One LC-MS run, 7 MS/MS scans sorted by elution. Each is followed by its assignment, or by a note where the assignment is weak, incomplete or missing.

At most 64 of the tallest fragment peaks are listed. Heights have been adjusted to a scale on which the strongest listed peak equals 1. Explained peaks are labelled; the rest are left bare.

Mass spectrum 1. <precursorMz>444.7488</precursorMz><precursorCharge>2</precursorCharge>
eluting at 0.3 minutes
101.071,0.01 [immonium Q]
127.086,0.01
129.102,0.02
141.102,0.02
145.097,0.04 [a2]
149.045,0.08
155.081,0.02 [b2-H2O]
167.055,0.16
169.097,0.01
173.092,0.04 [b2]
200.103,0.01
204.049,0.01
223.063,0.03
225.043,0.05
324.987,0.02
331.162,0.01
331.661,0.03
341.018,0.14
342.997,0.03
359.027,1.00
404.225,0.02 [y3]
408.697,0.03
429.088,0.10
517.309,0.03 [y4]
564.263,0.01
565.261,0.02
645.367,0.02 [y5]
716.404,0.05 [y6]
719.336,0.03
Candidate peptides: {"TAAQITQR": 0.70, "ATAQLQRT": 0.15}
The fragments do not clearly separate these candidates.
Precursor neutral mass: 887.483 Da

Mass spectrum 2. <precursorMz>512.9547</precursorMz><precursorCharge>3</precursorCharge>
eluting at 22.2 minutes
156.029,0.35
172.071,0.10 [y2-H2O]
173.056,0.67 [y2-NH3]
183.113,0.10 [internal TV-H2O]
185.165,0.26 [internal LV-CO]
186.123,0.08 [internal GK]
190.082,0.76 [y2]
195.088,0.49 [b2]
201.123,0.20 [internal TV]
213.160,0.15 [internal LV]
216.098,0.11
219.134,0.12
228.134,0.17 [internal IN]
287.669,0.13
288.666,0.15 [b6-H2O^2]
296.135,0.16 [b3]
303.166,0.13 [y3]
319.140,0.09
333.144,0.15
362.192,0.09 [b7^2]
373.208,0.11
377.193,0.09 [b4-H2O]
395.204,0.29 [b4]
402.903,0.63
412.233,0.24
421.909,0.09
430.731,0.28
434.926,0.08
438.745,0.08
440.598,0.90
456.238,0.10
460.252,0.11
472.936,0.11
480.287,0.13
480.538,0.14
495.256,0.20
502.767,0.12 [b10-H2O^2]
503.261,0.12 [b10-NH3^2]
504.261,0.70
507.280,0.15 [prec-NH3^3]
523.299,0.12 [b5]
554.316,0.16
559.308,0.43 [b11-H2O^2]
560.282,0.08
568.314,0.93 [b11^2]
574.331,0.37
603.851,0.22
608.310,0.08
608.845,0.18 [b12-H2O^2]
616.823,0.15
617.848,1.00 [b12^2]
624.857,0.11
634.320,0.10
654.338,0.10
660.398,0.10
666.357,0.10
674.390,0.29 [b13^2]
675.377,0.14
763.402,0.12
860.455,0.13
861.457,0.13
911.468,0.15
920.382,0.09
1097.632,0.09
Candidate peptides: {"HGTVKAENGKLVING": 0.99}
Intensity explained: 50%; Bonds covered: 8 of 14; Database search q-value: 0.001; Protein match: Glyceraldehyde-3-phosphate dehydrogenase (GAPDH, P04406); Protein positions: 57-71; Organism: Homo sapiens; Precursor neutral mass: 1535.842 Da

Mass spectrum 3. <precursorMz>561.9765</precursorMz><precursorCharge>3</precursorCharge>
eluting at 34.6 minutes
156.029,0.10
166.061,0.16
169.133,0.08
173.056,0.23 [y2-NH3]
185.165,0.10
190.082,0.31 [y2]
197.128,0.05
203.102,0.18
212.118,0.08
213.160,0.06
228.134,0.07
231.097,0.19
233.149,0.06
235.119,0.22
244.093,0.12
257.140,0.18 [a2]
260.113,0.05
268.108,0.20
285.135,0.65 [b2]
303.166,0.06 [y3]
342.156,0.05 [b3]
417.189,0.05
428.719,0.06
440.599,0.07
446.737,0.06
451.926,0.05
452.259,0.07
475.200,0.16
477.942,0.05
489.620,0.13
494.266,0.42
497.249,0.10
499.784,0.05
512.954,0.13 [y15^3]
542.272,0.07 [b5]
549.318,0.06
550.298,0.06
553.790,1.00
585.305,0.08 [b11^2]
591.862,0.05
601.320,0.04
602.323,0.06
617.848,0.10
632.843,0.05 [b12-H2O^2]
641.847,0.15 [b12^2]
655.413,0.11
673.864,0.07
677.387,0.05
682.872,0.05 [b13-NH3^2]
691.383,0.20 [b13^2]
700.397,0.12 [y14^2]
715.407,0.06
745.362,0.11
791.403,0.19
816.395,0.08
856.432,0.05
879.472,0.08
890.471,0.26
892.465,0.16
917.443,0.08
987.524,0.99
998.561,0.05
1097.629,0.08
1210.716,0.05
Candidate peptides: {"FHGTVKAENGKLVING": 0.90}
Intensity explained: 26%; Bonds covered: 8 of 15; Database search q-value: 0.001; Protein match: Glyceraldehyde-3-phosphate dehydrogenase (GAPDH, P04406); Protein positions: 56-71; Organism: Homo sapiens; Precursor neutral mass: 1682.908 Da

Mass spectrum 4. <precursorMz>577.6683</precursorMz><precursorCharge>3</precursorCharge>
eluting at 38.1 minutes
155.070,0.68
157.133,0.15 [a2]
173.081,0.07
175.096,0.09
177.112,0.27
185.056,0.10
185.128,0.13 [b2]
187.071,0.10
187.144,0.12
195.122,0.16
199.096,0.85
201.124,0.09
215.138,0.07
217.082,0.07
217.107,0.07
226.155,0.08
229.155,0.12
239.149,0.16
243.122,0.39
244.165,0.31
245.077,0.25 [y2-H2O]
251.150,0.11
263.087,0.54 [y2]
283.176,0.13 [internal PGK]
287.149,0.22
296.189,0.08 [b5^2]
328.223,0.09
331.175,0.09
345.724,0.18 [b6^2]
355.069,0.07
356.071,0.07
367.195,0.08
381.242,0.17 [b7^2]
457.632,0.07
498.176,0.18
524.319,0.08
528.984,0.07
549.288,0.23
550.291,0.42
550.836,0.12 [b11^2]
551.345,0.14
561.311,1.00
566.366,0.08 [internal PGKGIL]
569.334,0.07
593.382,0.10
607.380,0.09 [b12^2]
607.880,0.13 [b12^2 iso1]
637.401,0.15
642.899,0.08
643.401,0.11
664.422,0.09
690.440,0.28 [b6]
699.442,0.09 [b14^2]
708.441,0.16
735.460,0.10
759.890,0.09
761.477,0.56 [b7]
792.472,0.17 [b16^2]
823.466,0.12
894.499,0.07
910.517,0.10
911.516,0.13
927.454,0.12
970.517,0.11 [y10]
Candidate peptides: {"IAHRIVAPGKGILAADE": 0.99}
Intensity explained: 28%; Bonds covered: 9 of 16; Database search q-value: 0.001; Protein match: Fructose-bisphosphate aldolase A (ALDOA, P04075); Protein positions: 19-35; Organism: Homo sapiens; Precursor neutral mass: 1729.983 Da

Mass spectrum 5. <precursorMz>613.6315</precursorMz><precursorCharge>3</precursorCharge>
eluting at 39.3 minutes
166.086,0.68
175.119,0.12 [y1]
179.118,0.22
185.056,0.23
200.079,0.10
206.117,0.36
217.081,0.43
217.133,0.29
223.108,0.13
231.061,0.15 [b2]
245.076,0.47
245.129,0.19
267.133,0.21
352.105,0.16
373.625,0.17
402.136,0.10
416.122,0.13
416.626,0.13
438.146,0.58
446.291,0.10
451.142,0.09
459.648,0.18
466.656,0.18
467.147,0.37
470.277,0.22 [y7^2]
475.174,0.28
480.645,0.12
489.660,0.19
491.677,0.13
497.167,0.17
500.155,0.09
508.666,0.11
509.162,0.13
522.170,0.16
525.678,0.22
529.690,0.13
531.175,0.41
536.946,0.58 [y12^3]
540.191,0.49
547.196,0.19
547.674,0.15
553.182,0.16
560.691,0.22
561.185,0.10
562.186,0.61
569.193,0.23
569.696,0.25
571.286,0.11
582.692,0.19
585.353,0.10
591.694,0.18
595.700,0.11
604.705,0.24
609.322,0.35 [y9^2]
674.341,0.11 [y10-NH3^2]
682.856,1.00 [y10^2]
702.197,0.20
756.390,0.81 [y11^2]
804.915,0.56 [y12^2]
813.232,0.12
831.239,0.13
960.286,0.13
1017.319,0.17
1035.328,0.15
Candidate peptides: {"DDPFFYDEHTLRKR": 0.90}
Intensity explained: 25%; Bonds covered: 6 of 13; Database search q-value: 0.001; Protein match: FXYD domain-containing ion transport regulator 5 (FXYD5, Q96DB9); Protein positions: 132-145; Organism: Homo sapiens; Precursor neutral mass: 1837.873 Da

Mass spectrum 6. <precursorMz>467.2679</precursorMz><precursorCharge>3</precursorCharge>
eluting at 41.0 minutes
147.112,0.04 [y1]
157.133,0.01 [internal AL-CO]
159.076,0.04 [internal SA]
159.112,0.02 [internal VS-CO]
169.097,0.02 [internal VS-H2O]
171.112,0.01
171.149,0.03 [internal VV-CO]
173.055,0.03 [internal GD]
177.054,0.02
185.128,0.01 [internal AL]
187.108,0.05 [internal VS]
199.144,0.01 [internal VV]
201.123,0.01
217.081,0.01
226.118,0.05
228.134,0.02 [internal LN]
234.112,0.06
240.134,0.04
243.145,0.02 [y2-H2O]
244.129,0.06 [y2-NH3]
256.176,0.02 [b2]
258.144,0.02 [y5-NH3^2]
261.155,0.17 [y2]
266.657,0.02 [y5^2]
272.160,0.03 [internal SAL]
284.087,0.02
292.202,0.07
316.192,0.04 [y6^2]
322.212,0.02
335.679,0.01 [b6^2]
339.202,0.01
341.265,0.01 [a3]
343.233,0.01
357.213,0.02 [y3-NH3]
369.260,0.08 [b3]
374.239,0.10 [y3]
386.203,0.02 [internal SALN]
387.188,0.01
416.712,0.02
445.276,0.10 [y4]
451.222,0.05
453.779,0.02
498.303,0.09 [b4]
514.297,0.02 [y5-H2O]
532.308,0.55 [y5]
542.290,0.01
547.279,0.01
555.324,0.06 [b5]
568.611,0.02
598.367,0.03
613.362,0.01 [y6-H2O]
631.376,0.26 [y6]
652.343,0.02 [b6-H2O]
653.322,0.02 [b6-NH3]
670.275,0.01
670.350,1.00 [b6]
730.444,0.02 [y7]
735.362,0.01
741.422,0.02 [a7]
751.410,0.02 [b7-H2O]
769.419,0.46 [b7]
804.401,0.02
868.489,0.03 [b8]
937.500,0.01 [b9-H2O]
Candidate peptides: {"RVIEGDVVSALNK": 0.99}
Intensity explained: 87%; Bonds covered: 11 of 12; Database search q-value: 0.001; Protein match: LIM and senescent cell antigen-like-containing domain protein 1 (LIMS1, P48059); Protein positions: 257-269; Organism: Homo sapiens; Precursor neutral mass: 1398.782 Da

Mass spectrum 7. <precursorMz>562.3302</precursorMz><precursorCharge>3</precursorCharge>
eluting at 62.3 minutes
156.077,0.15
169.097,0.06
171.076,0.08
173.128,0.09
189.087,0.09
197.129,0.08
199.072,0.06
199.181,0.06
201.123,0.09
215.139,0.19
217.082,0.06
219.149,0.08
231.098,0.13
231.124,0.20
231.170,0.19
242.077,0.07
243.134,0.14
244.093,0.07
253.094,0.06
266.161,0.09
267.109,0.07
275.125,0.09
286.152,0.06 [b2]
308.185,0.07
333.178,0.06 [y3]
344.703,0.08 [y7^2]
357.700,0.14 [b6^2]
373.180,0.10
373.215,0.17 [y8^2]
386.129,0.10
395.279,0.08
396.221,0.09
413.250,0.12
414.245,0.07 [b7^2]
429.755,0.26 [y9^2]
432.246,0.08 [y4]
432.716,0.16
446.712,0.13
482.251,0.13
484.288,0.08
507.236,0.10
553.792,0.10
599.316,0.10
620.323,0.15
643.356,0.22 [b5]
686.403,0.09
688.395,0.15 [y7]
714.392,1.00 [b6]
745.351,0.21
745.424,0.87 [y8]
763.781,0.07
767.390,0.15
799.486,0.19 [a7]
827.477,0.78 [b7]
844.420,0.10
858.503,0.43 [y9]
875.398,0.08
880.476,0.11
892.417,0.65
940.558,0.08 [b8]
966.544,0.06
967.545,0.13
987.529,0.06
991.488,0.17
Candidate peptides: {"ERPFLAILGGAKVADK": 0.99}
Intensity explained: 45%; Bonds covered: 8 of 15; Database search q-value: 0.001; Protein match: Phosphoglycerate kinase 1 (PGK1, P00558); Protein positions: 205-220; Organism: Homo sapiens; Precursor neutral mass: 1683.969 Da

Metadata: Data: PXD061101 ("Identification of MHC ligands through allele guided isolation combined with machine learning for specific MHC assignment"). The material is from Homo sapiens. The study tests how the acetonitrile concentration used to elute MHC class I ligands from C18 cartridges changes which ligands are recovered, including modified peptides and allele-specific ligands. Immunoprecipitated MHC eluates from one cell line lysate were split and eluted with 5%, 20%, 35%, 50% acetonitrile or a sequential mix. The data also support a new MHC class I ligand prediction algorithm. W6/32 immunoprecipitation of MHC class I from CHAPS lysates, TFA elution, split onto C18 Sep-Pak with 5/20/35/50% ACN or sequential elution, C18 desalting; nanoLC (EASY-nLC 1200, C18-AQ, 44 min) on Orbitrap Exploris 480 / Q Exactive, DDA. The analysis was done without digesting the sample with a protease. For these spectra the fragmentation method was HCD.